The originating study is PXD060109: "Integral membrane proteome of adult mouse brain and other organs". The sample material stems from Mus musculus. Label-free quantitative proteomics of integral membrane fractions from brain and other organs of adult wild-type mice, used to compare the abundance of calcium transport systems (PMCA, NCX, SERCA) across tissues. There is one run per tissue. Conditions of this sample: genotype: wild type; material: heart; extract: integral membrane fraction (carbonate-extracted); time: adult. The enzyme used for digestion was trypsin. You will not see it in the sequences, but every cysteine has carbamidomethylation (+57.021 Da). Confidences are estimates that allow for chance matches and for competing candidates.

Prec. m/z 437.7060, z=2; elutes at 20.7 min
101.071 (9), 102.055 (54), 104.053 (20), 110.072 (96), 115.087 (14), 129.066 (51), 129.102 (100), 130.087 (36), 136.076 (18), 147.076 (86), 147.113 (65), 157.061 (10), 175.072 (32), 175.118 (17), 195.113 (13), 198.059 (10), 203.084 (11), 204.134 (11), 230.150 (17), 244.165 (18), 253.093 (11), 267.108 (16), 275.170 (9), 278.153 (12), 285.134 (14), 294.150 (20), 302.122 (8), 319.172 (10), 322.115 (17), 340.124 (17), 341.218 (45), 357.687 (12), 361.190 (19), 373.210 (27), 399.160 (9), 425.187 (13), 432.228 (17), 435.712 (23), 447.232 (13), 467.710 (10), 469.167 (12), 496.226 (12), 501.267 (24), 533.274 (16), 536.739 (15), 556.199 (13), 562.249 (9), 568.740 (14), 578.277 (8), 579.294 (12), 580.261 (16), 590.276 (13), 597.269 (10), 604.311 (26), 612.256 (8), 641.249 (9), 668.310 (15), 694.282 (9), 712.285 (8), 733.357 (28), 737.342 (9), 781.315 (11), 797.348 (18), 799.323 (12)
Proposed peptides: {"HFGEEAGK": "99%"}
Formula: C38H55N11O13
Calculated mass: 873.3981 Da
Share of listed intensity explained: 30%
Bond coverage: 5 of 7
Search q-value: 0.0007
Source protein: Disheveled-associated activator of morphogenesis 1 (Daam1, Q8BPM0)
Protein positions: 958-965
Taxon: Mus musculus
Observed mass: 873.397 Da
Order taken from the database: G3-E5
Fragment annotation: 102.055 -> imm(E), 110.072 -> imm(H), 129.102 -> y1-18, 130.087 -> y1-17, 147.113 -> y1, 204.134 -> y2, 275.170 -> y3, 285.134 -> b2, 590.276 -> y6, 737.342 -> y7
Another precursor seems to contribute: SSSDHEATAMM[Oxidation]K [z=3] - 175.072 -> b2, 294.150 -> y2, 425.187 -> y3, 496.226 -> y4, 597.269 -> y5, 668.310 -> y6, 797.348 -> y7